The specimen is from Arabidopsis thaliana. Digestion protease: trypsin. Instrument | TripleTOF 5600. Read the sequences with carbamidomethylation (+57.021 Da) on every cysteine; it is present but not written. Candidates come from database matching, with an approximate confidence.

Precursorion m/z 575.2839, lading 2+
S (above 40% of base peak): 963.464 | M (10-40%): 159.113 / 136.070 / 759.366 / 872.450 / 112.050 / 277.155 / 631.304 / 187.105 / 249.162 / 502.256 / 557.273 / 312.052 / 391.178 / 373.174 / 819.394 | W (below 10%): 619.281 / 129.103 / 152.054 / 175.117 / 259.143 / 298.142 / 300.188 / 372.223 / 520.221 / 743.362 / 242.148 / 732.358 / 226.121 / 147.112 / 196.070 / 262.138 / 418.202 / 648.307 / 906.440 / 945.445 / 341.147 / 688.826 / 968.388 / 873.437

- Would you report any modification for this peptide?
  No.

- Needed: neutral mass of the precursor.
  It comes to 1148.553 Da, via (m/z − 1.00728) × 2.

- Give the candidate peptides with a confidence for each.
  SVGSSLVEEDK
How sure: very high, 99%

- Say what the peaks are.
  [(147.112, "y1"), (159.113, "a2"), (187.105, "b2"), (226.121, "b3-H2O"), (262.138, "y2"), (300.188, "int(SLV)"), (373.174, "y3-H2O"), (391.178, "y3"), (418.202, "b5"), (520.221, "y4"), (619.281, "y5"), (732.358, "y6"), (819.394, "y7"), (906.440, "y8"), (945.445, "y9-H2O"), (963.464, "y9")]

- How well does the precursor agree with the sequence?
  The m/z should be 575.2853 in theory, so the error is -2.5 ppm.

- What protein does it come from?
  Phosphoglycerate kinase 1, chloroplastic (PGK1, Q9LD57), residues 312 to 322 (not unique: other genes encoding it, 4).

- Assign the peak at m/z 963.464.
  The peak at m/z 963.464 is y9: the last 9 residues (GSSLVEEDK), charge 1+.

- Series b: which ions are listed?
  b2 and b5.